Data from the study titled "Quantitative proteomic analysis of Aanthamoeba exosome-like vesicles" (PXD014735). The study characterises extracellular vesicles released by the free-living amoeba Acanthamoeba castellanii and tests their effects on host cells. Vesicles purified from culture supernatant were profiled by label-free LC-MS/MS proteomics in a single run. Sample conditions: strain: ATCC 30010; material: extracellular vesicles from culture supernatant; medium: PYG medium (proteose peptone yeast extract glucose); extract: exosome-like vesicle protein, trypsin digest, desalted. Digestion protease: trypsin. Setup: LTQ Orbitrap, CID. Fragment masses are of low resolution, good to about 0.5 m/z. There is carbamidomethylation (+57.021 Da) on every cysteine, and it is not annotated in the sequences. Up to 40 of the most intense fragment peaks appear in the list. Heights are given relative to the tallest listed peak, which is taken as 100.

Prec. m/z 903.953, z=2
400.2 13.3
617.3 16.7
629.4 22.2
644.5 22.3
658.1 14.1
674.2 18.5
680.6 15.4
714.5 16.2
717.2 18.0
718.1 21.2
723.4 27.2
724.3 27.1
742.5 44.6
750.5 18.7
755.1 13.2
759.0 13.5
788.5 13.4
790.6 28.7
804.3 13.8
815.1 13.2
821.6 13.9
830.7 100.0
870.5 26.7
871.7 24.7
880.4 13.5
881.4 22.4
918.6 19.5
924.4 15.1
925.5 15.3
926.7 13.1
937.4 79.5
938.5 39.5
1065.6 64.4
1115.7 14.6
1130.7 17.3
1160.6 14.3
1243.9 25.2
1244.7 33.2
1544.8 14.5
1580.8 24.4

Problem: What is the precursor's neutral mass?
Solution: In daltons, 1805.891, from (m/z − 1.00728) × 2.

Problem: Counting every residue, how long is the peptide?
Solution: It has 16 residues.

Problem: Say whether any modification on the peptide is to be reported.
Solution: No modification to report.

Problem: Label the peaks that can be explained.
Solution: 937.4: y8, 1065.6: y9, 1580.8: y14, 629.4: b6, 742.5: b7, 870.5: b8, 1130.7: b10, 1544.8: b14, 830.7: b15++, 1160.6: y10-H2O, 714.5: a7, 938.5: y8 M+1

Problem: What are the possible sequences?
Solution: LIEGSELKPYLDSVDE
Match probability: 0.99